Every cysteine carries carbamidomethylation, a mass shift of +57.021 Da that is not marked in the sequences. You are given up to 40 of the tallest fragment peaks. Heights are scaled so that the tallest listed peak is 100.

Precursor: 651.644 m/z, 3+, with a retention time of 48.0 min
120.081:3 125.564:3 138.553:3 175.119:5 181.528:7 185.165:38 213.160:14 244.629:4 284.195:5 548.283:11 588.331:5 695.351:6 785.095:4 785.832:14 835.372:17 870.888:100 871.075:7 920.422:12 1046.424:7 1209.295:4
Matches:
1) LVAVCRDGEEEFPFER, good
Backbone bonds with an ion: 7 of 15 | From protein: Gametogenetin-binding protein 2 (GGNBP2, Q9H3C7) | Residues: 4-19 | Organism: Homo sapiens | Measured neutral mass: 1951.910 Da | Order not fixed by the main ion series: C5-E11, P13-E15
Peak labels: 120.081 -> imm(F) | 175.119 -> y1 | 185.165 -> a2 | 213.160 -> b2 | 284.195 -> b3 | 548.283 -> y4 | 695.351 -> y5 | 785.832 -> y12 2+ | 835.372 -> y13 2+ | 870.888 -> y14 2+ | 920.422 -> y15 2+

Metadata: The sample was obtained from Homo sapiens. Conditions of this sample: strain: HAP1; material: cells; genotype: ADO knockout, transfected with JUNB-FLAG plasmid; health: chronic myelogenous leukemia derived cell line; treatment: non-targeting control siRNA; dose: 25 nM siRNA; medium: IMDM; extract: JUNB-FLAG immunoprecipitation (Flag-Trap), Arg-C digest. Acquisition details: instrument Orbitrap Eclipse, fragmentation HCD.